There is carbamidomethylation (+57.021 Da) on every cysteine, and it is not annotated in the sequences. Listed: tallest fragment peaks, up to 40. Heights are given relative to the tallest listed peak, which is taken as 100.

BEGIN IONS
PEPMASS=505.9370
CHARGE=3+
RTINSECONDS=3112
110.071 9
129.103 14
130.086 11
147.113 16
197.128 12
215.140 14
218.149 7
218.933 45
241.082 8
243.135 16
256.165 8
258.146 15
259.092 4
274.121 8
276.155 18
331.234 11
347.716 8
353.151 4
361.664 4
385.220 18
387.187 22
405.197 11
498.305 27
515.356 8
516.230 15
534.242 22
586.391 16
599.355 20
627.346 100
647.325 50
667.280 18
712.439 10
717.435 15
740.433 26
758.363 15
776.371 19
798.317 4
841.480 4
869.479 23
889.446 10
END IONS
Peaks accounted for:
- 627.346: b5
- 647.325: y5
- 498.305: b4
- 740.433: b6
- 869.479: b7
- 534.242: y4
- 387.187: y3-H2O
- 599.355: a5
- 776.371: y6
- 276.155: y2
- 385.220: b3
- 147.113: y1
- 243.135: int LE
- 258.146: y2-H2O
- 758.363: y6-H2O
- 516.230: y4-H2O
- 129.103: y1-H2O
- 215.140: int LE-CO
- 130.086: y1-NH3
- 405.197: y3
- 889.446: y7
- 712.439: a6
- 241.082: int EE-H2O
- 259.092: int EE
- 841.480: a7
Leading candidate: IRDLELELEEEK
Chance of being right: 99%
Modifications: none
Monoisotopic mass: 1514.7828 Da
Error: +4.2 ppm
Cleavages seen: 9 of 11
Measured neutral mass: 1514.789 Da
Apparently also in the isolation window: AQHSNEMMAAILAK/3 at m/z 505.59, with y2 218.149, y3 331.234, y5 515.356, y6 586.391, b6 667.280, y7 717.435, b7 798.317

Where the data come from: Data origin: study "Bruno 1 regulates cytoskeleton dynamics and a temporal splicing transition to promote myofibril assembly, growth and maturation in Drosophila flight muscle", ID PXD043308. The sample was prepared from Drosophila melanogaster. Conditions of this sample: material: flight muscle. For digestion, trypsin was used. Spectra were recorded on Q Exactive HF using HCD fragmentation.